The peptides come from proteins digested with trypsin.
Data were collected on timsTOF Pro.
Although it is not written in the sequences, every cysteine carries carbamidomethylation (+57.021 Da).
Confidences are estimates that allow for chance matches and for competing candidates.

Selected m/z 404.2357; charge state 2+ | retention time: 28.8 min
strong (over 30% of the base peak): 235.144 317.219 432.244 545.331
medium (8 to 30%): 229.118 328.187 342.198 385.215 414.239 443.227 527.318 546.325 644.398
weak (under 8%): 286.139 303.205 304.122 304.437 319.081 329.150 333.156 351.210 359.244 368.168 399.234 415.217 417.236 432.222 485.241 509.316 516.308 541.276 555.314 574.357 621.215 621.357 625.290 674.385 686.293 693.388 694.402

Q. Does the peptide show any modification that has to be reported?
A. Negative.

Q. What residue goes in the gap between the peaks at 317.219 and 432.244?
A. A residue mass of 115.027, that of aspartate (D), matches the observed gap of 115.025.

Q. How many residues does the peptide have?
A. The peptide has 7 residues.

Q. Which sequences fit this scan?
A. YVIDLGK
Match probability: 98%
Alternative assignments: none in contention

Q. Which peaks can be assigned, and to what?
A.
229.118,int ID
235.144,a2+
286.139,int DLG
317.219,y3+
328.187,int VID
414.239,y4-H2O+
415.217,y4-NH3+
432.244,y4+
527.318,y5-H2O+
545.331,y5+
644.398,y6+

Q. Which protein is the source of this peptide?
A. Fe-S metabolism associated domain-containing protein (BruAb1_0596, Q57EG0), residues 24 to 30.

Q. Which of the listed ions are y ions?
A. y3, y4, y5 and y6.

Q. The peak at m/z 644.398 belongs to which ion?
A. The annotation at m/z 644.398 is y6+, which stands for the last 6 residues (VIDLGK), charge 1+.

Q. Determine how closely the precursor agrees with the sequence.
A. We calculate m/z 404.2342, so the error is +3.8 ppm.